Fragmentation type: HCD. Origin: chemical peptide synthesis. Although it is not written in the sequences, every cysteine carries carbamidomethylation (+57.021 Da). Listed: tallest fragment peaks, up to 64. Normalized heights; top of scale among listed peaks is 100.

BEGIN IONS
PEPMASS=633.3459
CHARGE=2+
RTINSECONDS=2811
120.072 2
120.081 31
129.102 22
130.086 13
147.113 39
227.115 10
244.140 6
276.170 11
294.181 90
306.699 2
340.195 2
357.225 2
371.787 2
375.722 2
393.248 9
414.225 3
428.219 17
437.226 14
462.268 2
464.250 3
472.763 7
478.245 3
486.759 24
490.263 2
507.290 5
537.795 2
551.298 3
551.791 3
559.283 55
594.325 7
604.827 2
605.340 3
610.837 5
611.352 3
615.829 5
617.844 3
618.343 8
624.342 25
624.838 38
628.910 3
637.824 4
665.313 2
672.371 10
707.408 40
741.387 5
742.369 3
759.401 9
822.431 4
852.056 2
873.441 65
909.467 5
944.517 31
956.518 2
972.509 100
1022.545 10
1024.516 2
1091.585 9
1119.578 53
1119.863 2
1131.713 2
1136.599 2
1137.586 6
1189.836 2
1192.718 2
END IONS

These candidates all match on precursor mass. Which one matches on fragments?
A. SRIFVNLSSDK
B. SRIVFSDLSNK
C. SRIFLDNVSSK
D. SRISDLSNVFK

Candidate D: SRISDLSNVFK. Ion matches (b and y): 6 for A, 6 for B, 6 for C and 19 for D.

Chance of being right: 0.99
Matched peaks: 120.081 (F immonium) | 129.102 (y1-18) | 130.086 (y1-17) | 147.113 (y1) | 227.115 (b2-17) | 244.140 (b2) | 276.170 (y2-18) | 294.181 (y2) | 340.195 (b3-17) | 357.225 (b3) | 393.248 (y3) | 428.219 (b8-18^2+) | 437.226 (b8^2+) | 478.245 (b9-17^2+) | 486.759 (b9^2+) | 490.263 (y4-17) | 507.290 (y4) | 559.283 (b5) | 594.325 (y5) | 624.342 (prec-18^2+) | 624.838 (prec-17^2+) | 672.371 (b6) | 707.408 (y6) | 741.387 (b7-18) | 742.369 (b7-17) | 759.401 (b7) | 822.431 (y7) | 873.441 (b8) | 909.467 (y8) | 944.517 (a9) | 972.509 (b9) | 1022.545 (y9) | 1091.585 (a10) | 1119.578 (b10)